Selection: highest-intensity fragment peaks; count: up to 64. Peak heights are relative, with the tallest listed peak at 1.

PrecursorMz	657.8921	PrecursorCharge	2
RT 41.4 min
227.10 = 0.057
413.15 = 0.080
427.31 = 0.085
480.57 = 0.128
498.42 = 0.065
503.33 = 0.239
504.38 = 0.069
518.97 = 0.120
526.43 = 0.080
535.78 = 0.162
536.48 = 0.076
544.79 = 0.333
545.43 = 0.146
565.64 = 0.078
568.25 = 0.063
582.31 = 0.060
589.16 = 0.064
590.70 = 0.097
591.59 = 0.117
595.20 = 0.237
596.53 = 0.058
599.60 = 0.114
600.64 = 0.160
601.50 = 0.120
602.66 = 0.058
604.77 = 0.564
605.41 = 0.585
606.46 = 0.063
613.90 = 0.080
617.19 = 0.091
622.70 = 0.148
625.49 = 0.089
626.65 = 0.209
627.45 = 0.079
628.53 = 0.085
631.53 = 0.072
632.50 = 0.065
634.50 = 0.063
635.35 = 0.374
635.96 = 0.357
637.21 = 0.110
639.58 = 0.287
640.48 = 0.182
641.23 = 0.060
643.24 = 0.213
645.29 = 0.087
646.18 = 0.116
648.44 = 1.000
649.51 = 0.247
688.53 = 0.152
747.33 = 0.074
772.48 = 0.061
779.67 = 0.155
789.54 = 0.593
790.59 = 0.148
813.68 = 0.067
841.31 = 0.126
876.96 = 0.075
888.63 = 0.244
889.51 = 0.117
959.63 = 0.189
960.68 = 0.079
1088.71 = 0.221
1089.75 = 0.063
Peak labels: y4 (503.33); y5 (688.53); y6 (789.54); y7 (888.63); y8 (959.63); y8++ (480.57); y9 (1088.71); y9++ (544.79); b4 (427.31); b5 (526.43); b6 (627.45); y6-NH3 (772.48); a5 (498.42); prec-H2O++ (648.44); y4 iso1 (504.38); y6 iso1 (790.59); y7 iso1 (889.51); y8 iso1 (960.68); y9 iso1 (1089.75)
Ranked matches:
- LIEAVTK(+57.02)SQLR - strong
Monoisotopic mass: 1313.7667 Da; Mass error: +2.2 ppm; Intensity explained: 38%; Bond coverage: 6 of 10; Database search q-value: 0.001; Protein: Large ribosomal subunit protein bL19 (rplS, A6QGE1); Neutral mass: 1313.770 Da; Residues whose order the peaks leave open: S8-R11

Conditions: organism=Staphylococcus aureus subsp. aureus str. Newman. Recorded for this sample: strain: Newman; material: cells; medium: chemically defined medium without methionine; treatment: methionine addition after methionine deprivation; dose: 10 mM methionine; time: 60 min after methionine addition; method: Orbitrap Elite, label-free. Digestion of the proteins employed trypsin. Peptide fragmentation: CID. MS2 resolution: low (0.5 m/z tolerance).